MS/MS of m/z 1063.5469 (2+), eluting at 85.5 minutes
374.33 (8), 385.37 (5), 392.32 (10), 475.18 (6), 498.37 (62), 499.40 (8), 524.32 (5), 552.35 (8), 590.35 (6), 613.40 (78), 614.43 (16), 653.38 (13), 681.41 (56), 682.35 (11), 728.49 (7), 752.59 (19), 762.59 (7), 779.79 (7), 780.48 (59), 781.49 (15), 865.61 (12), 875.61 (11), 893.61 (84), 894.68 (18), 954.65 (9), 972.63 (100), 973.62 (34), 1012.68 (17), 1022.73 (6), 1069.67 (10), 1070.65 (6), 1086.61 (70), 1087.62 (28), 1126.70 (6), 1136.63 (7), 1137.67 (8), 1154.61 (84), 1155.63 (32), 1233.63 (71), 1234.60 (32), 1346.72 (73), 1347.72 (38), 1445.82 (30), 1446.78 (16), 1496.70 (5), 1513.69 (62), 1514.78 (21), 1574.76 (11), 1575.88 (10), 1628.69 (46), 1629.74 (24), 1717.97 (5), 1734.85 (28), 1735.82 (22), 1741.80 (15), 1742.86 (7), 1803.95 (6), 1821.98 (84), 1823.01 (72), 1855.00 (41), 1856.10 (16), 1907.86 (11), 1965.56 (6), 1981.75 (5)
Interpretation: [+304.2054]-SC[+57.0215]EVLFNPFDDIIPR
Certainty: firm, 99%
Could also be: nothing close
Modified residues: an iTRAQ 8-plex tag on the N-terminus and carbamidomethylation on C2
Formula: C89[13C]7H148N23[15N]O28S
Precursor error: -1.3 ppm
Matched intensity: 85%
Observed mass: 2125.079 Da
Explained peaks:
374.33 8 ?
385.37 5 y3
392.32 10 b1
475.18 6 ?
498.37 62 y4
499.40 8 y4 iso1
524.32 5 a2
552.35 8 b2
590.35 6 ?
613.40 78 y5
614.43 16 y5 iso1
653.38 13 a3
681.41 56 b3
682.35 11 b3 iso1
728.49 7 y6
752.59 19 ?
762.59 7 b4-18
779.79 7 ?
780.48 59 b4
781.49 15 b4 iso1
865.61 12 a5
875.61 11 y7 or b5-18
893.61 84 b5
894.68 18 b5 iso1
954.65 9 ?
972.63 100 y8
973.62 34 y8 iso1
1012.68 17 a6
1022.73 6 b6-18
1069.67 10 ?
1070.65 6 ?
1086.61 70 y9
1087.62 28 y9 iso1
1126.70 6 a7
1136.63 7 b7-18
1137.67 8 b7-17
1154.61 84 b7
1155.63 32 b7 iso1
1233.63 71 y10
1234.60 32 y10 iso1
1346.72 73 y11
1347.72 38 y11 iso1
1445.82 30 y12
1446.78 16 y12 iso1
1496.70 5 b10-17
1513.69 62 b10
1514.78 21 b10 iso1
1574.76 11 y13
1575.88 10 y13 iso1
1628.69 46 b11
1629.74 24 b11 iso1
1717.97 5 y14-17
1734.85 28 y14
1735.82 22 y14 iso1
1741.80 15 b12
1742.86 7 b12 iso1
1803.95 6 ?
1821.98 84 ?
1823.01 72 ?
1855.00 41 b13
1856.10 16 b13 iso1
1907.86 11 ?
1965.56 6 ?
1981.75 5 ?

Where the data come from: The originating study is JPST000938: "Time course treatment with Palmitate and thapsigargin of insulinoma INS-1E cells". Sample from Rattus rattus. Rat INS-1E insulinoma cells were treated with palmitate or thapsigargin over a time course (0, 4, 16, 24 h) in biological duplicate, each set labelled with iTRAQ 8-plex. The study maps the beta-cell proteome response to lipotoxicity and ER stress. The sample was digested using trypsin. Mass spectrometer: LTQ Orbitrap Velos. Fragmentation method: CID. The fragment scans are low resolution (about ±0.5 m/z).